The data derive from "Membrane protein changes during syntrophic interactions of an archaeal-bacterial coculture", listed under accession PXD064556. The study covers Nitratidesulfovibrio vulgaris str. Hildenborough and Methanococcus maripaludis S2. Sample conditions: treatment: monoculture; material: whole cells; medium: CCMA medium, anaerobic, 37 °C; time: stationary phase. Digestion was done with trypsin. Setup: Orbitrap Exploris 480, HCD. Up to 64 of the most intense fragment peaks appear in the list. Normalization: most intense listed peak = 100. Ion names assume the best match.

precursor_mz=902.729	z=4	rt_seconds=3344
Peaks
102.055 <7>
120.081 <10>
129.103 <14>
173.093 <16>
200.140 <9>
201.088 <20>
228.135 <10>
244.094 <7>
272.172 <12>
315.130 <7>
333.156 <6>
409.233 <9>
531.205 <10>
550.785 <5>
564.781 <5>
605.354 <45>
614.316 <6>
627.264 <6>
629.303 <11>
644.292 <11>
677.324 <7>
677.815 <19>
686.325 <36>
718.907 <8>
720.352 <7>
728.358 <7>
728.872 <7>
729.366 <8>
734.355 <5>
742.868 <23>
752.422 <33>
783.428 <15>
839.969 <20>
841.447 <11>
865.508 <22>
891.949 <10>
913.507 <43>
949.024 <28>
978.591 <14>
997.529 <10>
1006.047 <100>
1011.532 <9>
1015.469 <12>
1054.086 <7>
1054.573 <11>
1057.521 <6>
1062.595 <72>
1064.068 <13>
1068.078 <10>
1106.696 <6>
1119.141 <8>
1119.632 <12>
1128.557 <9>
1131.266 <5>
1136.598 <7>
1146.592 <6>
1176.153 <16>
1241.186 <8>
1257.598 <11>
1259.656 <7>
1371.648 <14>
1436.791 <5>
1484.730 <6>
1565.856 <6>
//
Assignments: y2 272.17, y3 409.23, y5 605.35, y6 752.42, y7 865.51, y8 978.59, y9 1106.70, y12 1436.79, y12++ 718.91, y13 1565.86, y13++ 783.43, y14++ 839.97, y15++ 913.51, y16++ 949.02, y17++ 1006.05, y18++ 1062.60, y19++ 1119.14, y20++ 1176.15, y29+++ 1136.60, b2 201.09, b3 315.13, b5 531.21, b6 644.29, b9 1015.47, b10 1128.56, b10++ 564.78, b11 1257.60, b11++ 629.30, b12 1371.65, b12++ 686.33, b13 1484.73, b13++ 742.87, b16++ 891.95, y17-NH3++ 997.53, b6-NH3 627.26, b12-H2O++ 677.32, b12-NH3++ 677.82, b13-NH3++ 734.36, a2 173.09, int NL-CO 200.14, int NL 228.14, int EN 244.09, int NAF 333.16, immonium E 102.06, immonium F 120.08
Candidate sequences:
1) AENTDIKENLENIINAFIESNEKIIFPVHPR: 99%
Modified residues: none
Chemical formula: C161H255N43O51
Theoretical neutral mass: 3606.8682 Da
Explained intensity: 83%
Bond coverage: 22 of 30
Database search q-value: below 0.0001
Species: Methanococcus maripaludis
Precursor neutral mass: 3606.887 Da